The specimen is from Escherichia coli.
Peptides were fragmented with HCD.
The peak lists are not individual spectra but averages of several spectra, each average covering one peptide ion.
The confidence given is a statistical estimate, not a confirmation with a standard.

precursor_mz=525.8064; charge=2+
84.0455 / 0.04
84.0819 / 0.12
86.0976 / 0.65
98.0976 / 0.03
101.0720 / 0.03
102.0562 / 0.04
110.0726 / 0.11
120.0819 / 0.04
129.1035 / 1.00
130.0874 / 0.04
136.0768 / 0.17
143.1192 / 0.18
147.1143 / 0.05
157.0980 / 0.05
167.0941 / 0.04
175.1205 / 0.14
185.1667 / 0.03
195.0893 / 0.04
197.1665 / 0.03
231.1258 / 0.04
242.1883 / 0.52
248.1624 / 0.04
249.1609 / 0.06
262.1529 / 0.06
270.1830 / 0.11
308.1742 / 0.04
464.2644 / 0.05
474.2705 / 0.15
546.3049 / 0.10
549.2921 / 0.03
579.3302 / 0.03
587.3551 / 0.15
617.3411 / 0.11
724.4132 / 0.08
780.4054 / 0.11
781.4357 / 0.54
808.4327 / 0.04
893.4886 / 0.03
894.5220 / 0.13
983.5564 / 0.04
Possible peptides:
  (cam)-VLGHLGLER: 0.99
Elemental formula: C46H79N15O13 | Theoretical neutral mass: 1049.5982 Da | Backbone bonds with an ion: 6 of 8 | Stretches of unproven order: G6-E8
Peak labels:
m/z 84.0455: E-H2O immonium
m/z 86.0976: L/I immonium
m/z 102.0562: E immonium
m/z 110.0726: H immonium
m/z 129.1035: a1
m/z 157.0980: b1
m/z 167.0941: internal GH-CO
m/z 175.1205: y1
m/z 195.0893: internal GH
m/z 242.1883: a2
m/z 270.1830: b2
m/z 308.1742: internal LGH
m/z 464.2644: b4
m/z 474.2705: y4
m/z 587.3551: y5
m/z 724.4132: y6
m/z 781.4357: y7
m/z 894.5220: y8